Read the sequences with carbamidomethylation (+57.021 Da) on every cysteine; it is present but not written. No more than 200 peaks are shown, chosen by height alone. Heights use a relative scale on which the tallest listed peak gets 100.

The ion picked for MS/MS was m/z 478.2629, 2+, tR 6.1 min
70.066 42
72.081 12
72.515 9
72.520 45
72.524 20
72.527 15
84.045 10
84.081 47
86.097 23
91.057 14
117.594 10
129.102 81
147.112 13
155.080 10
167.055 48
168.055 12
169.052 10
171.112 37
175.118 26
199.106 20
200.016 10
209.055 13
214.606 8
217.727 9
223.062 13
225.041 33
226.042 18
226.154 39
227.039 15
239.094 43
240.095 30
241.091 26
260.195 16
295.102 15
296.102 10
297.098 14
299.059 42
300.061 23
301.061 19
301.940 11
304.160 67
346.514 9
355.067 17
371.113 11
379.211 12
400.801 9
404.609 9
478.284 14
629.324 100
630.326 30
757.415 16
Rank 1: TPKPIDER - 99%
Mods: none | Formula: C41H70N12O14 | Calculated monoisotopic mass: 954.5134 Da | Mass error: -2.3 ppm | Cleavages seen: 4 of 7 | Taxon: Nitrospira moscoviensis | Precursor neutral mass: 954.511 Da
Peak annotations: y1 = 175.118, y2 = 304.160, y5 = 629.324, y6 = 757.415, y6^2+ = 379.211, b2 = 199.106, a2 = 171.112, imm. P = 70.066, imm. E-18 = 84.045, imm. K-17 = 84.081, imm. L/I = 86.097, y5 13C = 630.326

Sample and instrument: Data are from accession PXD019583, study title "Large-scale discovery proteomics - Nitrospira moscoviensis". The sample is from Nitrospira moscoviensis. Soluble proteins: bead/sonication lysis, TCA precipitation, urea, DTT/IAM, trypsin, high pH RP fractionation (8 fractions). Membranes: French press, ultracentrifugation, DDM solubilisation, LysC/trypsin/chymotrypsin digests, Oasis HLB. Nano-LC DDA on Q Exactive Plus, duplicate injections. Sample details: run type: fraction series; strain: M-1; genome: NZ_CP011801.1; material: cells; medium: NOB mineral salts medium with nitrite; setting: membrane bioreactor, steady state; extract: soluble protein fraction, high pH reversed-phase fractionated; fraction: high pH fraction 8. Digestion was done with trypsin.